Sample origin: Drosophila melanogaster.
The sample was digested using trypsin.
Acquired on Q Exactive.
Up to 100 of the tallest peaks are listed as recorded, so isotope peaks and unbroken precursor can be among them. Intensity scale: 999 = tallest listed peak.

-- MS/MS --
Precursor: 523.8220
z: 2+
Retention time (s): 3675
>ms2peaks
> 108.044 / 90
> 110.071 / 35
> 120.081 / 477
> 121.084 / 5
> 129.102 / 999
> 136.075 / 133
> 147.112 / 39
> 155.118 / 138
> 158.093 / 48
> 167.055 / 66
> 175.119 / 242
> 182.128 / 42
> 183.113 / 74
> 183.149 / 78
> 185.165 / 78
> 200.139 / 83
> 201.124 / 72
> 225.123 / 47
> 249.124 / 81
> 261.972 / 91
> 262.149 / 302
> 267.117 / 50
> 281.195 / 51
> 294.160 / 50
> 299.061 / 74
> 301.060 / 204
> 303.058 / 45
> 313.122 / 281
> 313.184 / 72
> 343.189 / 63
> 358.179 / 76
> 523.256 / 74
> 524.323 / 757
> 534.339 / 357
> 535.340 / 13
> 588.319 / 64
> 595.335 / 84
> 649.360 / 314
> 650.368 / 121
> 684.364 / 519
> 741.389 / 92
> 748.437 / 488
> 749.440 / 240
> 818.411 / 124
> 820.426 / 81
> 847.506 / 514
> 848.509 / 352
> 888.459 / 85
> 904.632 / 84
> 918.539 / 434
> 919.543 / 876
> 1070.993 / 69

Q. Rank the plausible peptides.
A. KAVVDFVLR (0.99)

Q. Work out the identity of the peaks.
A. y7 (847.506), y6 (748.437), Imm-F (120.081), y8 (918.539), y4 (534.339), y7 iso1 (848.509), y5 (649.360), y1 (175.119), y6 iso1 (749.440), y5 iso1 (650.368), b2 (200.139), b2-NH3 (183.113), b3-H2O (281.195), y1-NH3 (158.093), b2-H2O (182.128), y4 iso1 (535.340), Imm-F iso1 (121.084)

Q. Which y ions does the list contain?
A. y1, y4, y5, y6, y7 and y8.

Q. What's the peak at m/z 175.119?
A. m/z 175.119 is labelled y1, which refers to the last residue (R), charge 1+.